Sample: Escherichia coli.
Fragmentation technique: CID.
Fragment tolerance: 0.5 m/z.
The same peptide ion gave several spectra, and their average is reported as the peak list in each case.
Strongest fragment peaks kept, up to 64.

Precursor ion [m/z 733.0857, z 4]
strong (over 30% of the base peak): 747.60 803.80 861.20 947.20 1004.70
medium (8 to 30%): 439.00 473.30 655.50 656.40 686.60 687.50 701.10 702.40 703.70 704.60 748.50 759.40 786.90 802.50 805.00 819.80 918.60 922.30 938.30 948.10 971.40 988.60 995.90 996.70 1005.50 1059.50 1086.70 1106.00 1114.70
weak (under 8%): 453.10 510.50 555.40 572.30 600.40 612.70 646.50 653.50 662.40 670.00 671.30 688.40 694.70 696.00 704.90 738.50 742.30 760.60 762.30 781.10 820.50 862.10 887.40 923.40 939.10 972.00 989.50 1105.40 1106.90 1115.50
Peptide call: HVFNGM[+15.9949]GYDGDNISPHLAWDDVPAGTK 99%
Mods: oxidation on M6
Molecular formula: C129H185N35O42S
Calculated mass: 2928.3137 Da
Matched intensity: 53%
Bonds covered: 14 of 26
Protein: UPF0098 protein YbhB (ybhB, P12994)
Residues: 18-44
Taxon: Escherichia coli
Order taken from the database: H1-M6, S14-P15, H16-L17, P23-K27
Marked peaks: 1004.70 y19++, 747.60 y14++, 947.20 y18++, 861.20 y16++, 803.80 y15++, 655.50 y12++, 702.40 b6+, 759.40 b7+, 918.60 y17++, 1114.70 y21++, 988.60 y9+, 971.40 b18++ or y9-NH3+, 802.50 y8+, 473.30 y5+, 1059.50 y10+, 922.30 b8+, 572.30 y6+, 989.50 y9+ isotope, 662.40 b12++, 760.60 b7+ isotope, 923.40 b8+ isotope